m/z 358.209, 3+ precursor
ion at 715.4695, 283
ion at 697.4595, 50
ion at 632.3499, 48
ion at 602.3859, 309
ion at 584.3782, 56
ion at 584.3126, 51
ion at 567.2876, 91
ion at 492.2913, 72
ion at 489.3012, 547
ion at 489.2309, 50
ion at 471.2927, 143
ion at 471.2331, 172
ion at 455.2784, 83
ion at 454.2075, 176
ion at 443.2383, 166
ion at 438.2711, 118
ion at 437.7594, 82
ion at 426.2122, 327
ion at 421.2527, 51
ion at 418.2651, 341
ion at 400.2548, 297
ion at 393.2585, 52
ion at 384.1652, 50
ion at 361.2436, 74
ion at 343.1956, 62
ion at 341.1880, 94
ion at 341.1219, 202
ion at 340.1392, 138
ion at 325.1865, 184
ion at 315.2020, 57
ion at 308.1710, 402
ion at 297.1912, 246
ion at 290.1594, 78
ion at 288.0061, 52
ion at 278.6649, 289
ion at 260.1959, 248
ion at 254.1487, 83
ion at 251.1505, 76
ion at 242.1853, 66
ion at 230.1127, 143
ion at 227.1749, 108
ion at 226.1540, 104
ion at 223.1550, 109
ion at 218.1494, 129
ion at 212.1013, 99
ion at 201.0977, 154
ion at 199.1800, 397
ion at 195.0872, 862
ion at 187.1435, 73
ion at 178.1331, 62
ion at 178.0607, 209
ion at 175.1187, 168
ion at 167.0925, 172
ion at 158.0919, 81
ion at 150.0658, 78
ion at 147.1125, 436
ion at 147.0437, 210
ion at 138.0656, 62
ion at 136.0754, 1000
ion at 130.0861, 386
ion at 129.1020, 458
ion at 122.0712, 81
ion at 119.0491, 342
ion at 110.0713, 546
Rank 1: YGHILAGTIK, probability 0.99
Monoisotopic mass: 1071.6077 Da
Share of listed intensity explained: 67%
Backbone bonds with an ion: 8 of 9
Taxon: Homo sapiens
Precursor neutral mass: 1071.605 Da
Residues the ladder does not order: G2-H3
Labelled peaks: 136.0754 (immonium Y), 195.0872 (internal GH), 489.3012 (y5+), 110.0713 (immonium H), 129.1020 (y1-H2O+), 147.1125 (y1+), 308.1710 (internal GHI), 199.1800 (internal IL-CO), 130.0861 (y1-NH3+), 418.2651 (y4+), 602.3859 (y6+), 400.2548 (y4-H2O+), 715.4695 (y7+), 260.1959 (y2+), 167.0925 (internal GH-CO), 471.2331 (b4+), 443.2383 (a4+), 230.1127 (internal AGT), 471.2927 (y5-H2O+), 340.1392 (b3-H2O+), 223.1550 (internal HI-CO), 227.1749 (internal IL), 212.1013 (internal AGT-H2O), 455.2784 (y9++), 251.1505 (internal HI), 361.2436 (y3+), 242.1853 (y2-H2O+), 343.1956 (internal LAGT), 584.3782 (y6-H2O+), 421.2527 (internal GHIL), 584.3126 (b5+), 697.4595 (y7-H2O+)

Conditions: Sample: Homo sapiens. Peptide fragmentation: HCD.